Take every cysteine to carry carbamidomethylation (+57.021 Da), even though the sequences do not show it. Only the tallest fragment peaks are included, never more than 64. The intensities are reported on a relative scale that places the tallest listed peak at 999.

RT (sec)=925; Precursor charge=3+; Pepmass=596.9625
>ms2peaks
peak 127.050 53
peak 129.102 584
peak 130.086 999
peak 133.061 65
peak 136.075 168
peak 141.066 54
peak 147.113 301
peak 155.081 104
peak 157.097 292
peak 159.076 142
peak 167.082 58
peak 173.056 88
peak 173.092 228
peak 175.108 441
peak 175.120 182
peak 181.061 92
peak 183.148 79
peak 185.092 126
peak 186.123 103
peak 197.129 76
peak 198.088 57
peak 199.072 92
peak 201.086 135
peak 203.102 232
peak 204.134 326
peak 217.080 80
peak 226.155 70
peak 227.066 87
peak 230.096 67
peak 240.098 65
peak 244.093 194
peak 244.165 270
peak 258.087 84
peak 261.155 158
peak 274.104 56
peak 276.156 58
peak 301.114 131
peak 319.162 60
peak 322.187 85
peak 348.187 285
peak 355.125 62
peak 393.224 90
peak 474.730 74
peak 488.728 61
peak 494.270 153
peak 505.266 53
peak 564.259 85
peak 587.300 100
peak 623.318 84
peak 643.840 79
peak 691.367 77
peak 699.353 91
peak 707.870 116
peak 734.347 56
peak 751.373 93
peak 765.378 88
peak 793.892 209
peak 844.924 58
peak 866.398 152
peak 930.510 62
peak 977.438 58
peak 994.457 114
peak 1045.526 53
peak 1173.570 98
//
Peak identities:
* 147.113 = y1
* 204.134 = y2
* 261.155 = y3
* 348.187 = y4
* 564.259 = y6
* 930.510 = y9
* 1045.526 = y10
* 1173.570 = y11
* 587.300 = y11++
* 643.840 = y12++
* 707.870 = y13++
* 765.378 = y14++
* 793.892 = y15++
* 203.102 = b2
* 129.102 = y1-H2O
* 130.086 = y1-NH3
* 186.123 = y2-H2O
* 699.353 = y13-NH3++
* 185.092 = b2-H2O
* 175.108 = a2
* 141.066 = int(TG-H2O)
* 159.076 = int(TG)
* 173.056 = int(GD)
* 199.072 = int(SE-H2O)
* 217.080 = int(SE)
* 244.093 = int(DQ)
* 274.104 = int(TGD)
* 301.114 = int(GDQ)
Peptide: TTGDQIQDRPLSESGGK
Assignment confidence: 0.99
Mods: none | Theoretical neutral mass: 1787.8650 Da | Precursor error: +0.4 ppm | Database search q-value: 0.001 | Neutral mass: 1787.866 Da | Stretches of unproven order: R9-L11, S12-E13

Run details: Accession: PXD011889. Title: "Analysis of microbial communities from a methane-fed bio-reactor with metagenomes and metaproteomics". Conditions of this sample: organism: bioreactor microbial community (Methylocystis, Pseudoxanthomonas, Meiothermus); treatment: methane with selenate as electron acceptor. The proteins had been digested by trypsin. The mass spectrometer used was Q Exactive Plus, with HCD as the fragmentation method.